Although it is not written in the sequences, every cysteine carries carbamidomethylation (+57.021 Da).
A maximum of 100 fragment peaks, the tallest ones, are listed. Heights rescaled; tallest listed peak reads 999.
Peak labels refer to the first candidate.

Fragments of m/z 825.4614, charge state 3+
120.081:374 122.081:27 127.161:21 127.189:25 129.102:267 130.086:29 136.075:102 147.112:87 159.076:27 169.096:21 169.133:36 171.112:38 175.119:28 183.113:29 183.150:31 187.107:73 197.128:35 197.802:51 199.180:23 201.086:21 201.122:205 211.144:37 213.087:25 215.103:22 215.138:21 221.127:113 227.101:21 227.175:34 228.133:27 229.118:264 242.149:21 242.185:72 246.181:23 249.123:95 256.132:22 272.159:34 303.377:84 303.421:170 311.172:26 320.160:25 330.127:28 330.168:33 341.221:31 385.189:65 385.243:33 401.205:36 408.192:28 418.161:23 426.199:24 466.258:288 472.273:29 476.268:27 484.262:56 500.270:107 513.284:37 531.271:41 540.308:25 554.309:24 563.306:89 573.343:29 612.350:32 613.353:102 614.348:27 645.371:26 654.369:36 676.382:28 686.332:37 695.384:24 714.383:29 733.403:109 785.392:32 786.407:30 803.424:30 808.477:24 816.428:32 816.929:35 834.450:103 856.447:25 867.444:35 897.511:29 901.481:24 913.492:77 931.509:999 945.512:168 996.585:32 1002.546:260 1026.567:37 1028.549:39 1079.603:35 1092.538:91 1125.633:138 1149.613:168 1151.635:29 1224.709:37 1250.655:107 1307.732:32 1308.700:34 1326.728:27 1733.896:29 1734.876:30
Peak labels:
* 147.112 = y1
* 246.181 = y2
* 476.268 = y4
* 563.306 = y5
* 676.382 = y6
* 733.403 = y7
* 834.450 = y8
* 931.509 = y9
* 466.258 = y9++
* 1002.546 = y10
* 1149.613 = y11
* 1250.655 = y12
* 1733.896 = y17
* 867.444 = y17++
* 229.118 = b2
* 330.168 = b3
* 500.270 = b5
* 613.353 = b6
* 1026.567 = b10
* 1125.633 = b11
* 1224.709 = b12
* 129.102 = y1-H2O
* 130.086 = y1-NH3
* 913.492 = y9-H2O
* 554.309 = b11-H2O++
* 1307.732 = b13-H2O
* 1308.700 = b13-NH3
* 654.369 = b13-H2O++
* 201.122 = a2
* 472.273 = a5
* 159.076 = int(TG)
* 169.096 = int(AP)
* 171.112 = int(GI)
* 199.180 = int(IL-CO)
* 221.127 = int(TF-CO)
* 227.175 = int(IL)
* 242.185 = int(LK)
* 249.123 = int(TF)
* 272.159 = int(TGI)
* 320.160 = int(TFA)
* 385.189 = int(PGMV)
* 385.243 = int(TGIL)
* 401.205 = int(ETGI)
* 484.262 = int(PGMVV)
* 120.081 = imm F
Best hit: VETGILKPGMVVTFAPTGLSTEVK, very high, 99%
Formula: C112H188N26O34S
Monoisotopic mass: 2473.3502 Da
Mass error: +4.9 ppm
Explained intensity: 70%
Bonds covered: 18 of 23
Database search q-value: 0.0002
Precursor neutral mass: 2473.362 Da
Stretches of unproven order: V1-E2, G4-I5, P8-M10, T21-E22

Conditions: Protein cleavage by trypsin. Fragmentation method: HCD.